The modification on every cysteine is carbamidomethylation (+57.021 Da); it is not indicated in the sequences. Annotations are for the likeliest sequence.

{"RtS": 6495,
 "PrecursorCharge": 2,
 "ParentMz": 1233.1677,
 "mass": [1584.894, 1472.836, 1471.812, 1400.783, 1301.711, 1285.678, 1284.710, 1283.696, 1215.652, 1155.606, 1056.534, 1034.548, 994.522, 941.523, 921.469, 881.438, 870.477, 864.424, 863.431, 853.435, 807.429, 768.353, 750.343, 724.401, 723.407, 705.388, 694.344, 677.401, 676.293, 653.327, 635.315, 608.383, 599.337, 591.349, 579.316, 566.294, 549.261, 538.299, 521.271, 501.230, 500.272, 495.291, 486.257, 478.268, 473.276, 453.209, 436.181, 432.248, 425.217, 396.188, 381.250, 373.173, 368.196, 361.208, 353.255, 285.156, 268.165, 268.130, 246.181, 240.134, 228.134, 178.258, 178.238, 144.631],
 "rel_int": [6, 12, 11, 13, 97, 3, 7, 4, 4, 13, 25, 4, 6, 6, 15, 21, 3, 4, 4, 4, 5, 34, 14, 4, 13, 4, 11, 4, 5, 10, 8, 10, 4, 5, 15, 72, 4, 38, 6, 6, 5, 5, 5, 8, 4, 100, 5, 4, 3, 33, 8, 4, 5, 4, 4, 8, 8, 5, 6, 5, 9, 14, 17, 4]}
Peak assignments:
  246.181 y2
  361.208 y3
  432.248 y4
  579.316 y5
  694.344 y6
  807.429 y7
  921.469 y8
  1034.548 y9
  1301.711 y12
  1400.783 y13
  1471.812 y14
  1584.894 y15
  268.130 b3
  396.188 b4
  453.209 b5
  566.294 b6
  653.327 b7
  768.353 b8
  881.438 b9
  994.522 b10
  1283.696 y12-H2O
  941.523 y18-H2O++
  436.181 b5-NH3
  549.261 b6-NH3
  635.315 b7-H2O
  750.343 b8-H2O
  863.431 b9-H2O
  240.134 a3
  368.196 a4
  425.217 a5
  538.299 a6
  228.134 internal VQ
  268.165 internal AVP
  285.156 internal GVQ
  373.173 internal GISD
  381.250 internal IAVP
  495.291 internal PGLIN
Best candidate: (pyro)-QGVQGISDLIAVPGLINLDFADVK
How sure: 99%
Mods: cyclisation to pyroglutamate on the N-terminus; Chemical formula: C112H181N27O35; Calculated monoisotopic mass: 2464.3213 Da; Precursor mass error: -0.2 ppm; Matched intensity: 76%; Cleavages seen: 18 of 23; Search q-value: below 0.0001; Measured neutral mass: 2464.321 Da

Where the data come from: Taxonomy: Moorella thermoacetica ATCC 39073. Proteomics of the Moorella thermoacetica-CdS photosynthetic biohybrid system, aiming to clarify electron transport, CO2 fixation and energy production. The sample: strain: ATCC 39073. Enzyme used for proteolysis: trypsin. The spectra come from Orbitrap Fusion Lumos, and fragmentation was by HCD.